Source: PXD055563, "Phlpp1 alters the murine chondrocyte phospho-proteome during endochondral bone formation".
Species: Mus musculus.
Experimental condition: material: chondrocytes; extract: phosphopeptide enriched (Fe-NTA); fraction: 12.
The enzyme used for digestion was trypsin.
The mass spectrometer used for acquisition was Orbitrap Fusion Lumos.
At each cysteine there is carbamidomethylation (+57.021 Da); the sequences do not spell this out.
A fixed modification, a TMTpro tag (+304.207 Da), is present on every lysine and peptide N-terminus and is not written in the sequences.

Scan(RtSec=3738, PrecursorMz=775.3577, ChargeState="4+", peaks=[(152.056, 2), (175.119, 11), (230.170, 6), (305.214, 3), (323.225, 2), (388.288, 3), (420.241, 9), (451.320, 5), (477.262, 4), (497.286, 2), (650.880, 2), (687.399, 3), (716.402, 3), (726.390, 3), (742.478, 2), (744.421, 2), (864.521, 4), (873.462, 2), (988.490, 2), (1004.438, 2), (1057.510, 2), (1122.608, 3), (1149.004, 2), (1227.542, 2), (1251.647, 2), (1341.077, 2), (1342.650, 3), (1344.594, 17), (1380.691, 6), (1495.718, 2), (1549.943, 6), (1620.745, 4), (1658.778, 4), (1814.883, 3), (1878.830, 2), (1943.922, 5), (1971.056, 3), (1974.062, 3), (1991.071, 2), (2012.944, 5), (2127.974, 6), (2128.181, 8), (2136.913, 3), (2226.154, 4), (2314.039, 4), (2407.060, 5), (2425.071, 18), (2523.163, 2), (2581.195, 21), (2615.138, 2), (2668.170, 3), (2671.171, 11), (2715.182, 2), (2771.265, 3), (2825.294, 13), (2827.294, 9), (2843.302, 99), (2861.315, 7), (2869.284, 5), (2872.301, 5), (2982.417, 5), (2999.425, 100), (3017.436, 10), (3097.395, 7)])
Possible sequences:
1. DGPLGEDS[+79.9663]ERYDEEEEAAKDR: 0.99
Error: +0.2 ppm; Intensity explained: 23%; Bond coverage: 16 of 20; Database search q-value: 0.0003; Residues the ladder does not order: P3-L4, A17-D20
Matched peaks:
m/z 175.119: y1
m/z 864.521: y5
m/z 497.286: y6++
m/z 1122.608: y7
m/z 1251.647: y8
m/z 1380.691: y9
m/z 1495.718: y10
m/z 1658.778: y11
m/z 1814.883: y12
m/z 1943.922: y13
m/z 420.241: b1
m/z 477.262: b2
m/z 687.399: b4
m/z 744.421: b5
m/z 873.462: b6
m/z 988.490: b7
m/z 2012.944: y14-H3PO4
m/z 2127.974: y15-H3PO4
m/z 2314.039: y17-H3PO4
m/z 2581.195: y20-H3PO4
m/z 1057.510: b8-H3PO4
m/z 1342.650: b10-H3PO4
m/z 1620.745: b12-H3PO4
m/z 1878.830: b14-H3PO4
m/z 1004.438: b15-H3PO4++
m/z 2136.913: b16-H3PO4
m/z 305.214: tag ion